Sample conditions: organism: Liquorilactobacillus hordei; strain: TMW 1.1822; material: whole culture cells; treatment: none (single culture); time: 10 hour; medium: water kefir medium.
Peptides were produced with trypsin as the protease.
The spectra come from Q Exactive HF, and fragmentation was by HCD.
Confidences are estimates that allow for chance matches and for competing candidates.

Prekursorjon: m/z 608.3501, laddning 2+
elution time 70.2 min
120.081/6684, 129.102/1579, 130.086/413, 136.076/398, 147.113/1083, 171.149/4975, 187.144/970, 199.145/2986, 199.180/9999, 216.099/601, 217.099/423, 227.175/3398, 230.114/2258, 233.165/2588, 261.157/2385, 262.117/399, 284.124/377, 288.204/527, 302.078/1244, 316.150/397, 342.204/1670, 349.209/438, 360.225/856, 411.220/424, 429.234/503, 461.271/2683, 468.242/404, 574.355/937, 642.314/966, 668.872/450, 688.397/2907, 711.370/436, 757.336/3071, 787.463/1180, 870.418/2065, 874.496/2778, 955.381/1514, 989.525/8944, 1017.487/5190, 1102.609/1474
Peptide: LLDSVNITVNK
Probability: 0.99
Formula: C53H94N14O18
Calculated mass: 1214.6871 Da
Explained intensity: 53%
Bonds covered: 10 of 10
Protein match: Serine hydroxymethyltransferase (glyA, A0A3Q8CTA1)
Position in protein: 331-341
Measured neutral mass: 1214.686 Da
Stretches of unproven order: none
Annotation: y1-H2O 129.102, y1-NH3 130.086, y1 147.113, a2 199.180, b2 227.175, y2 261.157, LDS internal 316.150, b3 342.204, y3 360.225, b4-H2O 411.220, b4 429.234, y4 461.271, y5 574.355, y6 688.397, y7 787.463, y8 874.496, y9 989.525, y10 1102.609